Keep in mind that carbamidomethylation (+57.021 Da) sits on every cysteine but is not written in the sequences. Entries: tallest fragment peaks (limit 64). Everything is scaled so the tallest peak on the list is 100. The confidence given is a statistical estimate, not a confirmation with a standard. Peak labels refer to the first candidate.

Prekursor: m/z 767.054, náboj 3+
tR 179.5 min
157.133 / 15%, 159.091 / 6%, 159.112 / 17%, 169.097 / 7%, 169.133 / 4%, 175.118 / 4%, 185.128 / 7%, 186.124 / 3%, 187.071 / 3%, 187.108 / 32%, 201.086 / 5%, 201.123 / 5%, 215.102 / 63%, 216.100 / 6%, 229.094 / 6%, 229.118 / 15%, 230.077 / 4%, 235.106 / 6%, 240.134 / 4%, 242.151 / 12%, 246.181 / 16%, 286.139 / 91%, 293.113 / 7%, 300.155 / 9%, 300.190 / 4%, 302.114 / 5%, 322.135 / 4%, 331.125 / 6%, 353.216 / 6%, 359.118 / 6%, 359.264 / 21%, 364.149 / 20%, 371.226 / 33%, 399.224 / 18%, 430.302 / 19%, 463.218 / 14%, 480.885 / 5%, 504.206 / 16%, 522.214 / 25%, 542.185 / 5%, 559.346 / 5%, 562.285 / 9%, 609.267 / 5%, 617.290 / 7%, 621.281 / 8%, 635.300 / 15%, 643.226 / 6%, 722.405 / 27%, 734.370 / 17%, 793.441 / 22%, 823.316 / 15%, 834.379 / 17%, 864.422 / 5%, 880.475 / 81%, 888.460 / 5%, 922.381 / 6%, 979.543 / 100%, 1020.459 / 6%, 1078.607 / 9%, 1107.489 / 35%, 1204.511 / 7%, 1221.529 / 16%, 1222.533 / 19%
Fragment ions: 157.13 internal-AI-CO; 185.13 internal-AI; 187.07 internal-DA; 187.11 a2; 201.09 internal-EA; 215.10 b2; 229.09 internal-NN; 230.08 internal-DN; 235.11 internal-AY; 246.18 y2; 286.14 b3; 293.11 internal-YE; 300.16 internal-DAI; 331.13 internal-NTD; 359.26 y3; 364.15 internal-AYE; 371.23 a4; 399.22 b4; 430.30 y4; 463.22 internal-DAIY; 559.35 y5; 562.29 b5; 722.41 y6; 793.44 y7; 880.48 y8; 979.54 y9; 1078.61 y10; 1107.49 b10; 1204.51 b11-NH3; 1221.53 b11; 1222.53 b11 isotope
Candidates: {"VDAIYTNTDNNVVSAYEALVK": "99%"}
PTMs: none
Elemental formula: C101H159N25O36
Calculated monoisotopic mass: 2298.1380 Da
Matched intensity: 72%
Backbone bonds with an ion: 14 of 20
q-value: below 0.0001
Residues whose order the peaks leave open: V1-D2, T6-N10, V20-K21

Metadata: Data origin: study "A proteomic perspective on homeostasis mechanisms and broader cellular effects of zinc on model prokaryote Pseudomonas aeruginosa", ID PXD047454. The biological source of the sample is Pseudomonas aeruginosa PAO1. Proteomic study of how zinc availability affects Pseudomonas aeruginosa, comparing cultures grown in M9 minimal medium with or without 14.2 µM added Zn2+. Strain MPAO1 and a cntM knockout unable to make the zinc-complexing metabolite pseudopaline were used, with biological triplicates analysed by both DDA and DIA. Experimental condition: material: cells; medium: M9 minimal medium; time: 16 h (mid-log phase). The digesting enzyme was trypsin. Data acquired on Q Exactive.